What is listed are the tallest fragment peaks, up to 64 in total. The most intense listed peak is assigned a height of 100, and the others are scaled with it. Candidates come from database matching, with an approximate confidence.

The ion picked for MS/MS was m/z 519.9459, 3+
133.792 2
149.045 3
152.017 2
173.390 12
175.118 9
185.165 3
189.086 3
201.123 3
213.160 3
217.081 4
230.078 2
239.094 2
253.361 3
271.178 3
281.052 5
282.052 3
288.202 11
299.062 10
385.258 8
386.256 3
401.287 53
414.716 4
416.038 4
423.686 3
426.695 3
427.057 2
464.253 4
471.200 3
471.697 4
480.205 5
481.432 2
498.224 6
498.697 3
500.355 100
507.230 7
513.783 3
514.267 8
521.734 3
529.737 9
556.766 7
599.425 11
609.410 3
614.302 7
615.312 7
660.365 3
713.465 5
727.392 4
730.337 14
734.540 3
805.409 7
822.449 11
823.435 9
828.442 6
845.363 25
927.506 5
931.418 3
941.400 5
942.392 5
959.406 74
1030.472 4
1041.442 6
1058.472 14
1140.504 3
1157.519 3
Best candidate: VREETDDNVVILR
Match confidence: very high, 99%
Elemental formula: C65H112N20O24 | Backbone bonds with an ion: 9 of 12 | Protein match: enoyl-CoA hydratase (echA82, A0A0D8FW71) | Protein positions: 6-18 | Protein's organism: Ferrimicrobium acidiphilum | Neutral mass: 1556.816 Da | Peptide ends: one end was not made by the enzyme
Explained peaks: {"500.355": "y4+", "959.406": "b8+", "401.287": "y3+", "845.363": "b7+", "730.337": "b6+", "1058.472": "b9+", "599.425": "y5+", "288.202": "y2+", "175.118": "y1+", "529.737": "b9++", "514.267": "b4+", "615.312": "b5+", "1041.442": "b9-NH3+", "942.392": "b8-NH3+", "713.465": "y6+", "480.205": "b8++", "941.400": "b8-H2O+", "217.081": "int(TD)", "1030.472": "a9+", "471.697": "b8-NH3++", "513.783": "y9-H2O++", "185.165": "int(VI-CO)", "213.160": "int(VI)", "1140.504": "b10-NH3+", "471.200": "b8-H2O++", "271.178": "y2-NH3+", "189.086": "int(TD-CO)", "230.078": "int(DN)"}

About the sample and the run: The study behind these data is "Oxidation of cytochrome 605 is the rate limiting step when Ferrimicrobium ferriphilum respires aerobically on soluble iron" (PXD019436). The analysed material came from Ferrimicrobium acidiphilum DSM 19497. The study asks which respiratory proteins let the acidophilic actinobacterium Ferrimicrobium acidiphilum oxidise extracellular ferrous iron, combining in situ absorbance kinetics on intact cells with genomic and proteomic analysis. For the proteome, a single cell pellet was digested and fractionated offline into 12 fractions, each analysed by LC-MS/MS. Proteins were digested with trypsin. Peptides were fragmented with HCD and the spectra were recorded on Orbitrap Fusion.